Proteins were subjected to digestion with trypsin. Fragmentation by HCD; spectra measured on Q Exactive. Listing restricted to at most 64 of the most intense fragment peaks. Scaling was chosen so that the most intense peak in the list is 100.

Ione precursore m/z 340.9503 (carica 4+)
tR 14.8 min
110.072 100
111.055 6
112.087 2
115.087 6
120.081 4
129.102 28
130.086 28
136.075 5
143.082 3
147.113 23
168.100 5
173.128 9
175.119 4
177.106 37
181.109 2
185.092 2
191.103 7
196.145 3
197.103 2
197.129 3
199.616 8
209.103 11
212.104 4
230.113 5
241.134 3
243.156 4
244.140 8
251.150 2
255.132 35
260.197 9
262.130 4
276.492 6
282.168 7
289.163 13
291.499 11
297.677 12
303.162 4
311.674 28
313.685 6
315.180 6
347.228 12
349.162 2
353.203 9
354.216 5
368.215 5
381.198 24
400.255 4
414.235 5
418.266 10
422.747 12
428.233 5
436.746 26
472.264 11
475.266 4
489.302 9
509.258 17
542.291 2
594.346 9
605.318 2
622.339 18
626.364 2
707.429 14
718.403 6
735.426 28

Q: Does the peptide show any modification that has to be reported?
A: None.

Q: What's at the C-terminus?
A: It is lysine (K).

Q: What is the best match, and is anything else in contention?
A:
  RSHQLIHAASLK (99%)

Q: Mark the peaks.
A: 110.072 (imm H), 112.087 (imm R-NH3), 115.087 (internal AA-CO), 129.102 (y1-H2O), 130.086 (y1-NH3), 143.082 (internal AA), 147.113 (y1), 181.109 (internal HA-CO), 191.103 (b3++), 209.103 (internal HA), 212.104 (internal AAS-H2O), 230.113 (internal AAS), 244.140 (b2), 251.150 (internal IH), 255.132 (b4++), 260.197 (y2), 291.499 (b7+++), 303.162 (b5-NH3++), 311.674 (b5++), 313.685 (y6++), 315.180 (b8+++), 347.228 (y3), 353.203 (a3), 368.215 (b6++), 381.198 (b3), 400.255 (y4-H2O), 418.266 (y4), 428.233 (b7-NH3++), 436.746 (b7++), 472.264 (b8++), 489.302 (y5), 509.258 (b4), 542.291 (b10-H2O++), 594.346 (a5), 605.318 (b5-NH3), 622.339 (b5), 626.364 (y6), 707.429 (a6), 718.403 (b6-NH3), 735.426 (b6)

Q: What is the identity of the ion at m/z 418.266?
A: The peak at m/z 418.266 belongs to y4, i.e. the last 4 residues (ASLK), charge 1+.

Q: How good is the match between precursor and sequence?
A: theoretical_mz=340.9507; error=-1.0 ppm.